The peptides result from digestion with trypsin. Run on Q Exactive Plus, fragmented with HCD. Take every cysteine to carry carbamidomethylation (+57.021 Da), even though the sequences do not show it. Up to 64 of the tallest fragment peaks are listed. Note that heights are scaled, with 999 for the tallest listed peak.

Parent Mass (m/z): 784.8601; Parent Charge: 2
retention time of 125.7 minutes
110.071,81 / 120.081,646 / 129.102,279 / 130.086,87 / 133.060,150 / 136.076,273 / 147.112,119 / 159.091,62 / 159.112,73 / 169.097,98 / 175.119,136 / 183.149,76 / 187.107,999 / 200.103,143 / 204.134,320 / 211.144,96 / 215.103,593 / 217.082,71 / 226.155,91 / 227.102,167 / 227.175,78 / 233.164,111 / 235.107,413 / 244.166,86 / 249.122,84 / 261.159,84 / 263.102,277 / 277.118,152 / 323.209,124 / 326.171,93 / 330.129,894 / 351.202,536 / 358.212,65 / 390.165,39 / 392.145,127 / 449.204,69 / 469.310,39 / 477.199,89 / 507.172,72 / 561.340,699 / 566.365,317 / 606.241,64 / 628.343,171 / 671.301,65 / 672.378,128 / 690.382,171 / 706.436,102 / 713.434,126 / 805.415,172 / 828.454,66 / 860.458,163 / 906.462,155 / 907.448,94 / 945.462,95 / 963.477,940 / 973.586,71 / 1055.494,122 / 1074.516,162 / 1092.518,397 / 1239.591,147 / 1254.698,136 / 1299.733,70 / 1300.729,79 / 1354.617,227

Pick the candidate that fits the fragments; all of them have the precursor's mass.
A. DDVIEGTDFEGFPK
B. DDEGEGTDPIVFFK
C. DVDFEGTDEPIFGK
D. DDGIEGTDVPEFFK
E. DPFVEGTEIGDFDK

C, that is, DVDFEGTDEPIFGK. b and y ion matches: 4 for A, 1 for B, 15 for C, 1 for D and 1 for E.

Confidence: very high
What each peak is: y1+ 147.112; y2+ 204.134; y3+ 351.202; y5+ 561.340; y6+ 690.382; y7+ 805.415; y8+ 906.462; y9+ 963.477; y10+ 1092.518; y11+ 1239.591; y12+ 1354.617; b2+ 215.103; b3+ 330.129; b4+ 477.199; b5+ 606.241; y1-H2O+ 129.102; y1-NH3+ 130.086; y6-H2O+ 672.378; y9-H2O+ 945.462; y10-H2O+ 1074.516; a2+ 187.107; a4+ 449.204; internal PI-CO 183.149; internal PI 211.144; internal TD 217.082; internal EP 227.102; internal IF-CO 233.164; internal DF-CO 235.107; internal FE-CO 249.122; internal IF 261.159; internal DF 263.102; internal FE 277.118; internal PIF 358.212; internal DFE 392.145; immonium F 120.081